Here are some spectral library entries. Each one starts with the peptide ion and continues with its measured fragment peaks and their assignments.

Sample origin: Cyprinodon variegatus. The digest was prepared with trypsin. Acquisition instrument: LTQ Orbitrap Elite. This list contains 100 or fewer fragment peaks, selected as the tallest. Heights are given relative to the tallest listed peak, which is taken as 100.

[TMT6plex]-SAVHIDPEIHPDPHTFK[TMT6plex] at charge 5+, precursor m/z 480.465
	102.055 1.1 = Imm-E
	110.071 100.0 = Imm-H
	120.081 4.3 = Imm-F
	162.103 1.8
	166.061 9.1
	185.092 3.3 = internal DP-CO
	196.061 1.3
	199.108 3.2 = internal PE-CO
	207.124 9.7 = internal HP-CO
	213.087 9.0 = internal DP
	221.128 3.4
	223.155 4.8 = internal HI-CO
	227.103 9.8 = internal PE
	230.170 9.6 = tag ion
	234.124 1.0
	234.135 1.0
	235.119 24.8 = internal HP
	239.114 2.9 = internal HT
	251.150 3.6 = internal HI
	253.242 9.6
	255.249 13.7
	255.261 9.7
	257.255 4.0
	261.269 2.9
	290.693 1.9
	317.202 5.1 = b1
	332.135 5.7
	336.167 1.1 = internal PHT
	340.187 2.9 = internal PEI
	342.129 7.1 = internal DPE
	345.167 1.0
	348.167 1.4
	350.146 6.4 = internal HPD
	360.245 6.7 = a2
	366.177 2.6 = internal HID
	376.275 20.0 = y1
	388.239 23.3 = b2
	419.204 1.7
	426.239 1.2
	429.087 1.4
	445.761 1.7
	447.198 1.6 = internal HPDP
	449.250 3.2
	455.214 1.3 = internal IDPE
	459.313 10.6 = a3
	463.231 1.2 = internal HIDP
	477.247 2.7 = internal PEIH
	486.305 1.4
	487.308 49.3 = b3
	523.344 29.4 = y2
	530.822 1.7
	535.793 1.3 = y7 2+
	564.278 1.7
	582.334 1.8
	592.274 3.8
	596.331 2.1 = b9 2+
	596.372 6.5 = a4
	606.381 6.6 = y3-H2O
	623.389 1.2
	624.361 37.5 = b4
	624.399 18.5
	625.392 5.0
	634.375 2.2
	689.325 5.8 = internal PEIHPD
	705.356 1.8
	709.457 1.7 = a5
	737.452 7.7 = b5
	743.439 19.8 = y4-H2O
	761.452 16.7 = y4
	771.436 2.7
	804.348 1.9
	840.491 15.6 = y5-H2O
	852.475 71.6 = b6
	858.503 15.5 = y5
	917.431 1.5
	949.530 4.3 = b7
	1050.578 8.6 = a8
	1078.572 22.3 = b8
	1540.798 5.3 = b12
	1913.281 1.1
Probability correct: 99%